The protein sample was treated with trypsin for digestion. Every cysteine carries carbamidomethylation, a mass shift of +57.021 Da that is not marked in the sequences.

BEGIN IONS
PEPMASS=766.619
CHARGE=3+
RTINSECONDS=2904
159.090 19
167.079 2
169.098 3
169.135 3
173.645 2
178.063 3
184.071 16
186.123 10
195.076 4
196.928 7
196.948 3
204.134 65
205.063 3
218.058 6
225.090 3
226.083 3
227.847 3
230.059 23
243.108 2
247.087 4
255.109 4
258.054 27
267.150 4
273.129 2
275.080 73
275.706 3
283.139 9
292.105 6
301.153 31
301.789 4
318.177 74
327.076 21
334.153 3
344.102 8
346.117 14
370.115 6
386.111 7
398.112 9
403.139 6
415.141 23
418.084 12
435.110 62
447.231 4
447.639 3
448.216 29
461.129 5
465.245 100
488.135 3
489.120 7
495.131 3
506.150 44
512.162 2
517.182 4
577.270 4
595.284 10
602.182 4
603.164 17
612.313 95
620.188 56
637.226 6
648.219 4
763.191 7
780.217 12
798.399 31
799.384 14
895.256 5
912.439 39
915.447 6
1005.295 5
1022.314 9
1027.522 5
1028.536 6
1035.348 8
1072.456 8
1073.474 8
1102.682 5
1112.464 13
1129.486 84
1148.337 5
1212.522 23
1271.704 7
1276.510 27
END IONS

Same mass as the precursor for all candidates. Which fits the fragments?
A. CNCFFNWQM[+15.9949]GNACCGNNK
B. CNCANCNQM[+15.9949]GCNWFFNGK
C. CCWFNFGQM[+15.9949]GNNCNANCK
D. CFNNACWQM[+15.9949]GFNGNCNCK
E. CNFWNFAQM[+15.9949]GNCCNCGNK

The answer is B.

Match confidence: confident, 99%
Explained peaks:
465.245,y4
612.313,y5
1129.486,y9
318.177,y3
275.080,b2
204.134,y2
435.110,b3
620.188,b5
506.150,b4
912.439,y7
798.399,y6
301.153,y3-17
448.216,y4-17
1276.510,y10
258.054,b2-17
1212.522,y10-64
159.090,imm W
603.164,b5-17
346.117,int. NCA
1112.464,y9-17
780.217,b6
418.084,b3-17
595.284,y5-17
186.123,y2-18
1022.314,b8
1072.456,y8
763.191,b6-17
489.120,b4-17
403.139,int. CNQ
218.058,int. GC
1005.295,b8-17
247.087,a2
447.231,y4-18
517.182,int. NCNQ
602.182,b5-18
488.135,b4-18
334.153,int. WF
205.063,int. M[+15.9949]G
243.108,int. NQ